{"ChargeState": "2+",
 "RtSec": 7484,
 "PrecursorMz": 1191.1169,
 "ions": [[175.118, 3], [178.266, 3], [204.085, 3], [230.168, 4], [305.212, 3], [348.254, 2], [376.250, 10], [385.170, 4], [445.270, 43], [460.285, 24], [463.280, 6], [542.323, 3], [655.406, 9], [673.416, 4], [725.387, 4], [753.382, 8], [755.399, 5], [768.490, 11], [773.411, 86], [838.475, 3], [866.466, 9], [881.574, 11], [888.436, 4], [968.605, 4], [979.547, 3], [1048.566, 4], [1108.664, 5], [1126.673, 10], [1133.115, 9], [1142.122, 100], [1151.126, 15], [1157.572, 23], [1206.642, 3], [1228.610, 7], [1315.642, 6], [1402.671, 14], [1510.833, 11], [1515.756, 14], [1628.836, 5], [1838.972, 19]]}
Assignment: (tmtpro)-AS(ph)PLLLSSAPATDPTDAITR
Confidence: high, 99%
Competing matches: none
Modified residues: a TMTpro tag on the N-terminus and phosphorylation on S2
Formula: C94[13C]7H171N24[15N]2O37P
Calculated monoisotopic mass: 2380.2212 Da
Precursor error: -0.8 ppm
Intensity explained: 90%
Cleavages seen: 12 of 19
Fragment matches: 1142.122 [parent-98^2]; 773.411 [y7]; 445.270 [b2-98]; 460.285 [y4]; 1157.572 [y11]; 1838.972 [y18]; 1402.671 [y14]; 1515.756 [y15]; 1510.833 [b13-98]; 881.574 [b6-98]; 768.490 [b5-98]; 376.250 [b1]; 1126.673 [b9-98]; 655.406 [b4-98]; 866.466 [b5]; 753.382 [b4]; 1228.610 [y12]; 1315.642 [y13]; 1628.836 [y16]; 755.399 [y7-18]; 968.605 [b7-98]; 385.170 [PATD internal]; 725.387 [a4]; 1048.566 [b7-18]; 888.436 [y8]; 1206.642 [b9-18]; 175.118 [y1]; 979.547 [b6]; 305.212 [whole tag]; 542.323 [b3-98]; 838.475 [a5]; 348.254 [a1]

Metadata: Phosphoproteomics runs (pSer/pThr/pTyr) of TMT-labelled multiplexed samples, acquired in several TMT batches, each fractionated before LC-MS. Conditions of this sample: fraction: 1. The proteins were cleaved with trypsin. Fragmentation was done with HCD.